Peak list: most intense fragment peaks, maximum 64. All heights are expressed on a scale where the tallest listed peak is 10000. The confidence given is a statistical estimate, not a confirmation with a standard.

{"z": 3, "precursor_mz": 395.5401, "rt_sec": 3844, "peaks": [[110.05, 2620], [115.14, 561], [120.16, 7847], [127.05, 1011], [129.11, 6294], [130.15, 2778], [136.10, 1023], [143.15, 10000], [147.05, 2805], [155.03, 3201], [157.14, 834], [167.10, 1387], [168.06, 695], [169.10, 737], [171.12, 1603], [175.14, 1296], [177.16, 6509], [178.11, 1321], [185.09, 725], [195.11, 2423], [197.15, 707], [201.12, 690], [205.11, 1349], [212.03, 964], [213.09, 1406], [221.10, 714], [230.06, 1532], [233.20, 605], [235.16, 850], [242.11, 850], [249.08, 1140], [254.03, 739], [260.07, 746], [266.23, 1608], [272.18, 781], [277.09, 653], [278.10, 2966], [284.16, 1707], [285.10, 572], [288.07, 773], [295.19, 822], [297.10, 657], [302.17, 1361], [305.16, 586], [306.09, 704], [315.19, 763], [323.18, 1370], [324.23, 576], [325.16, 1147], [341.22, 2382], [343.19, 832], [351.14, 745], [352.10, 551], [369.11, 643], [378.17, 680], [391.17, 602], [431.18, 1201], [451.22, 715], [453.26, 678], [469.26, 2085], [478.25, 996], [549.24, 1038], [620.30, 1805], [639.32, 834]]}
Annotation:
* 110.05 = immonium H
* 120.16 = immonium F
* 127.05 = a(2)
* 129.11 = y(1)-H2O
* 147.05 = y(1)
* 155.03 = b(2)
* 171.12 = y(3)²⁺
* 235.16 = y(4)²⁺
* 284.16 = y(2)
* 302.17 = b(3)
* 323.18 = y(3)-H2O
* 341.22 = y(3)
* 431.18 = b(4)
* 469.26 = y(4)
* 639.32 = y(6)
Leading candidate: PGFEDGIKGHK (confident)
Mods: none
Formula: C53H81N15O16
Error: -0.1 ppm
Matched intensity: 37%
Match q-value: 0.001
Protein: Trigger factor (tig, P0A851)
Position in protein: 196-206
Organism: Escherichia coli
Neutral mass: 1183.598 Da

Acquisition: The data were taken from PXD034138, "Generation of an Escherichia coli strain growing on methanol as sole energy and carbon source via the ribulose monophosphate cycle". The analysed material came from Escherichia coli. Sample details: material: cells. Digested with trypsin. MS instrument: Orbitrap Fusion Lumos. Expect fragment mass errors of up to 0.5 m/z.